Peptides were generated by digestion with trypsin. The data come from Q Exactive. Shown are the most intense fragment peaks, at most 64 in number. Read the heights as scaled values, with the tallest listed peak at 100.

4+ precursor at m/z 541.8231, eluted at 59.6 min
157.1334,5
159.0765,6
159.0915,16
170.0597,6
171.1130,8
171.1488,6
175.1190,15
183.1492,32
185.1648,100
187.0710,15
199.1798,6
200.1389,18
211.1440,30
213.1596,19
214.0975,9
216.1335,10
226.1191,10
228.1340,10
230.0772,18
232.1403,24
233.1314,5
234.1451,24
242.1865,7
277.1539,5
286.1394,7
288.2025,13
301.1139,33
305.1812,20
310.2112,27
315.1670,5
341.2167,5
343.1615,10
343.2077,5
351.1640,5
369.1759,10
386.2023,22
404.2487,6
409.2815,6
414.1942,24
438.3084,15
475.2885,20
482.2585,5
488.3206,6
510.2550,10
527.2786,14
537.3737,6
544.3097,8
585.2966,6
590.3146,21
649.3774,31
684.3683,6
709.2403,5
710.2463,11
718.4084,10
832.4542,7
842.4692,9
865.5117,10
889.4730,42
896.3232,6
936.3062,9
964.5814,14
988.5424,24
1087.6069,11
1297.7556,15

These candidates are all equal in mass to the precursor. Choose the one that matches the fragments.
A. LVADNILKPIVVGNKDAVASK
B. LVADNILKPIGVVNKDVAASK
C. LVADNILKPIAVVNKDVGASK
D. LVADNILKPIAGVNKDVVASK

Answer: A (LVADNILKPIVVGNKDAVASK).

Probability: 99%
Fragment assignments: 159.0765 = int. AS, 171.1130 = int. VA, 183.1492 = int. PI-CO, 185.1648 = a2, 187.0710 = int. AD, 200.1389 = int. NI-CO, 211.1440 = int. PI, 213.1596 = b2, 216.1335 = y2-H2O, 228.1340 = int. NI, 230.0772 = int. DN, 234.1451 = y2, 242.1865 = int. LK, 286.1394 = int. VAD, 301.1139 = int. ADN, 305.1812 = y3, 310.2112 = int. PIV, 315.1670 = int. KDA, 341.2167 = int. NIL, 343.1615 = int. DNI, 404.2487 = y4, 409.2815 = int. PIVV, 438.3084 = int. KPIV, 475.2885 = y5, 544.3097 = y11++, 590.3146 = y6, 649.3774 = y13++, 718.4084 = y7, 832.4542 = y8, 889.4730 = y9, 964.5814 = b9, 988.5424 = y10, 1087.6069 = y11, 1297.7556 = y13